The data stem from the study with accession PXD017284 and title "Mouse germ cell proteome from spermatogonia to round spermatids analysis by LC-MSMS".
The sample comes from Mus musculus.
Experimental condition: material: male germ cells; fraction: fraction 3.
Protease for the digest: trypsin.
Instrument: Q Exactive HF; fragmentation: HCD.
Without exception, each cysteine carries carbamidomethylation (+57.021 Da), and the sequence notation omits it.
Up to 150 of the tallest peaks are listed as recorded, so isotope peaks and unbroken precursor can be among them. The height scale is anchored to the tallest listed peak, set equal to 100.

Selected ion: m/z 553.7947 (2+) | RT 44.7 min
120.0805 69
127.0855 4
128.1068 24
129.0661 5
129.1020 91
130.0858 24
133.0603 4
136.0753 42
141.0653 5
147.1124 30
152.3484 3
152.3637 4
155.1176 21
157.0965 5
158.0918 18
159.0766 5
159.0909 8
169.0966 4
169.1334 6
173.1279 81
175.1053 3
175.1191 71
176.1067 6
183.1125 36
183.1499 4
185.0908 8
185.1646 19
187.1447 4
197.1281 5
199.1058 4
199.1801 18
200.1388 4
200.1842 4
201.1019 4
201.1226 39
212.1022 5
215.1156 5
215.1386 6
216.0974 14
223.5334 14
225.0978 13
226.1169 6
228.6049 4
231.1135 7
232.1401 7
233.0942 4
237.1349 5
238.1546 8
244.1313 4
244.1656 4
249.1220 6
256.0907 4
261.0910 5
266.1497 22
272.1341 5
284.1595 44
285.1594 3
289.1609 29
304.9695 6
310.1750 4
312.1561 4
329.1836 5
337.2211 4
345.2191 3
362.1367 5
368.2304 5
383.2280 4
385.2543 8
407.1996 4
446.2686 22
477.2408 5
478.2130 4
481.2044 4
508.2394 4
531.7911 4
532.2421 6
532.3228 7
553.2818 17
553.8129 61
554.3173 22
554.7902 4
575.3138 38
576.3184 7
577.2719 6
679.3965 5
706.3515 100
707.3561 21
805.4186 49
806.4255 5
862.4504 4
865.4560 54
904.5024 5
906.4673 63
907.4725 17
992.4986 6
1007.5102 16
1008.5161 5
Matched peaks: 175.1191 is y1, 232.1401 is y2, 345.2191 is y3, 446.2686 is y4, 575.3138 is y5, 706.3515 is y6, 805.4186 is y7, 906.4673 is y8, 1007.5102 is y9, 201.1226 is b2, 158.0918 is y1-NH3, 215.1156 is y2-NH3, 183.1125 is b2-H2O, 284.1595 is b3-H2O, 383.2280 is b4-H2O, 173.1279 is a2, 187.1447 is int. TI-CO, 197.1281 is int. TI-H2O, 215.1386 is int. TI, 231.1135 is int. VM, 233.0942 is int. ME-CO, 261.0910 is int. ME, 362.1367 is int. MET, 576.3184 is y5 isotope, 707.3561 is y6 isotope, 806.4255 is y7 isotope, 907.4725 is y8 isotope, 1008.5161 is y9 isotope
Shortlist: {"VTTVMETIGR": "confident, 99%"}
Monoisotopic mass: 1105.5801 Da | Mass error: -4.8 ppm | Matched intensity: 45% | Backbone bonds with an ion: 9 of 9 | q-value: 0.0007 | Protein match: Complex I assembly factor ACAD9, mitochondrial (Acad9, Q8JZN5) | Residues: 464-473 | Measured neutral mass: 1105.575 Da | Order taken from the database: none